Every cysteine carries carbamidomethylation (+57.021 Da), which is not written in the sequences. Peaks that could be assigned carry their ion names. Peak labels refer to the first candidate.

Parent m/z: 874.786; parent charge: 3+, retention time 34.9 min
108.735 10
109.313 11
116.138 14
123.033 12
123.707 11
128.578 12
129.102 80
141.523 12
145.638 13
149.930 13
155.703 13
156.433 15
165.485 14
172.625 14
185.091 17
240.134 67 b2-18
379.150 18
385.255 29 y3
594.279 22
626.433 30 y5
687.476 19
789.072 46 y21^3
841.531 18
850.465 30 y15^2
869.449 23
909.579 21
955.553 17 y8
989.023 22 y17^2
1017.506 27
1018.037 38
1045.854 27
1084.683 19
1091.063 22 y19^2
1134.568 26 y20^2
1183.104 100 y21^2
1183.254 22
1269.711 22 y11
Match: EKPSFGNYTTVEAN(deam)KDVDLKPLR - fairly high
Molecular formula: C116H184N30O39; Theoretical neutral mass: 2621.3337 Da; Cleavages seen: 9 of 22; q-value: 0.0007; Stretches of unproven order: E1-K2, F5-G6, N7-Y8, T9-E12, A13-K15, D16-D18, L19-K20, P21-R23

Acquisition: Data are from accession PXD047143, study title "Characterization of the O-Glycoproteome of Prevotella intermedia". The sample under study is from Prevotella intermedia ATCC 25611 = DSM 20706. The sample: strain: ATCC 25611. The protease here was trypsin. Which instrument? Orbitrap Fusion Lumos.